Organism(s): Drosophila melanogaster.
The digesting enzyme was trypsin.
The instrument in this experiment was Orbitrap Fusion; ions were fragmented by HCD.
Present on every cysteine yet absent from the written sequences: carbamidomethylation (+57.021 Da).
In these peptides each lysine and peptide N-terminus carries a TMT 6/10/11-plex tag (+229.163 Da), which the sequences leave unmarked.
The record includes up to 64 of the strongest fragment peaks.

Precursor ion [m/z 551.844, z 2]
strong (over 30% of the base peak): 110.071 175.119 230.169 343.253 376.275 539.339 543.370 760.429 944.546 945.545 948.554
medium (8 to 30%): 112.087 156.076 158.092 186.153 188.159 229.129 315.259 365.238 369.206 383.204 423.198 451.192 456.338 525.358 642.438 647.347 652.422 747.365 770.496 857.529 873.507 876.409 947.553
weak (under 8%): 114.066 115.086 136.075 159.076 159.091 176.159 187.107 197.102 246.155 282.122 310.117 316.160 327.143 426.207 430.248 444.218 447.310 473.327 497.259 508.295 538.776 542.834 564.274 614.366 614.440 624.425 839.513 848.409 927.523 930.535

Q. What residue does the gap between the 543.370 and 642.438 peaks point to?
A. The gap is 99.068, which matches valine (V), residue mass 99.068.

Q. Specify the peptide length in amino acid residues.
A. 8 residues.

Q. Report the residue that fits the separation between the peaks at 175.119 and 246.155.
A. A gap of 71.036 fits alanine (A), residue mass 71.037.

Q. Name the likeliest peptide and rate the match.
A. ILSVQSAR
Reliability: 99%

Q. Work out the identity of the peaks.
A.
mz,ion
112.087,imm. R-NH3
158.092,y1-NH3
175.119,y1
229.129,y2-NH3
230.169,cleaved tag
246.155,y2
315.259,a1
316.160,y3-NH3
343.253,b1
444.218,y4-NH3
456.338,b2
525.358,b3-H2O
542.834,parent-H2O++
543.370,b3
614.440,a4
624.425,b4-H2O
642.438,b4
647.347,y6
760.429,y7
770.496,b5
839.513,b6-H2O
857.529,b6

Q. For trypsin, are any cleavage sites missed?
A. None were missed.